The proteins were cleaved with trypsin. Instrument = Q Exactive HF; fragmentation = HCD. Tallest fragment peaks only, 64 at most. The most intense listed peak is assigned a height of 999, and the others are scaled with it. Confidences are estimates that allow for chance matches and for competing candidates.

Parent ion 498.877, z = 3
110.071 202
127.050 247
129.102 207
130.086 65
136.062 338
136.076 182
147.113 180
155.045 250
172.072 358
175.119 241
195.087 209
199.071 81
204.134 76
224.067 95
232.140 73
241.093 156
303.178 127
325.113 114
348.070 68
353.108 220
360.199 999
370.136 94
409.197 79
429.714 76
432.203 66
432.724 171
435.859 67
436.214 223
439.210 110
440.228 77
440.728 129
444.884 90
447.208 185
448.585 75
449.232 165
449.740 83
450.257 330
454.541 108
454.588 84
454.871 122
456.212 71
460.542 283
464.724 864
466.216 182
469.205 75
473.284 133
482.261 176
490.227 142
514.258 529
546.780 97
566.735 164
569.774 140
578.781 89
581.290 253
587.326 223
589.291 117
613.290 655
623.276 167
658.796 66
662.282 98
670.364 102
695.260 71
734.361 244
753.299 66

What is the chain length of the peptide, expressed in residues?
Number of residues: 14.

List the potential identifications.
GNS[+79.9663]EVGHM[+15.9949]NLGAGR - 0.99

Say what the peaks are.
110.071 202 H immonium
127.050 247 unassigned
129.102 207 unassigned
130.086 65 unassigned
136.062 338 unassigned
136.076 182 unassigned
147.113 180 unassigned
155.045 250 b2-NH3
172.072 358 b2
175.119 241 y1
195.087 209 internal GH
199.071 81 unassigned
204.134 76 unassigned
224.067 95 unassigned
232.140 73 y2
241.093 156 b3-H3PO4
303.178 127 y3
325.113 114 unassigned
348.070 68 unassigned
353.108 220 unassigned
360.199 999 y4
370.136 94 b4-H3PO4
409.197 79 unassigned
429.714 76 unassigned
432.203 66 unassigned
432.724 171 y9-CH4SO²⁺
435.859 67 unassigned
436.214 223 y8²⁺
439.210 110 unassigned
440.228 77 unassigned
440.728 129 unassigned
444.884 90 unassigned
447.208 185 unassigned
448.585 75 unassigned
449.232 165 unassigned
449.740 83 unassigned
450.257 330 unassigned
454.541 108 unassigned
454.588 84 unassigned
454.871 122 unassigned
456.212 71 y9-NH3²⁺
460.542 283 unassigned
464.724 864 y9²⁺
466.216 182 parent-H3PO4³⁺
469.205 75 b5-H3PO4
473.284 133 y5
482.261 176 y10-CH4SO²⁺
490.227 142 unassigned
514.258 529 y10²⁺
546.780 97 y11-CH4SO²⁺
566.735 164 unassigned
569.774 140 y11-H2O²⁺
578.781 89 y11²⁺
581.290 253 unassigned
587.326 223 y6
589.291 117 unassigned
613.290 655 y12-H3PO4²⁺
623.276 167 unassigned
658.796 66 unassigned
662.282 98 y12²⁺
670.364 102 y7-CH4SO
695.260 71 unassigned
734.361 244 y7
753.299 66 unassigned

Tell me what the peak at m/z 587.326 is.
The ion y6 accounts for m/z 587.326: the last 6 residues (NLGAGR), charge 1+.

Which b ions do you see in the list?
b2.

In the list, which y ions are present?
y1, y2, y3, y4, y5, y6, y7, y8, y9, y10, y11 and y12.